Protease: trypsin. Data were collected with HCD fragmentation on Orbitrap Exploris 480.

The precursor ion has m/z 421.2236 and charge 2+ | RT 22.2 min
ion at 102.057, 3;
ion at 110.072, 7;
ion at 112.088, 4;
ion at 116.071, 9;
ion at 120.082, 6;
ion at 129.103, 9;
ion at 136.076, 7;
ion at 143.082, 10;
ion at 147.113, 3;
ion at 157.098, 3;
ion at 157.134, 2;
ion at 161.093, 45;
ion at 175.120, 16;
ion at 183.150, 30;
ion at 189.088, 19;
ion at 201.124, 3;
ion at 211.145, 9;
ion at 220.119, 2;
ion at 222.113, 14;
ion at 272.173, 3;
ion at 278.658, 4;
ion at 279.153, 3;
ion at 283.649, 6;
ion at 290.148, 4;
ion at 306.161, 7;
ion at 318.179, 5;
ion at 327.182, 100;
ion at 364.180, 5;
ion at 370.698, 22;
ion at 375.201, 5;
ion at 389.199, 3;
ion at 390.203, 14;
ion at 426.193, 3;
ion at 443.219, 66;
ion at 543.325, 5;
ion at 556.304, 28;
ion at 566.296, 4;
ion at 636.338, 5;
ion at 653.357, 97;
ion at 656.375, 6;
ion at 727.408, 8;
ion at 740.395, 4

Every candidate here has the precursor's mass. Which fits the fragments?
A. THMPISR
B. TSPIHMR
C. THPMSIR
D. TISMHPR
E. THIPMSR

Answer: B (TSPIHMR). Matched b and y ions: 3 for A, 10 for B, 3 for C, 4 for D and 3 for E.

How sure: 0.99
Fragment ions: 110.072: imm H | 112.088: imm R-NH3 | 161.093: a2 | 175.120: y1 | 183.150: internal PI-CO | 189.088: b2 | 211.145: internal PI | 278.658: y4^2 | 306.161: y2 | 327.182: y5^2 | 370.698: y6^2 | 426.193: y3-NH3 | 443.219: y3 | 556.304: y4 | 653.357: y5 | 740.395: y6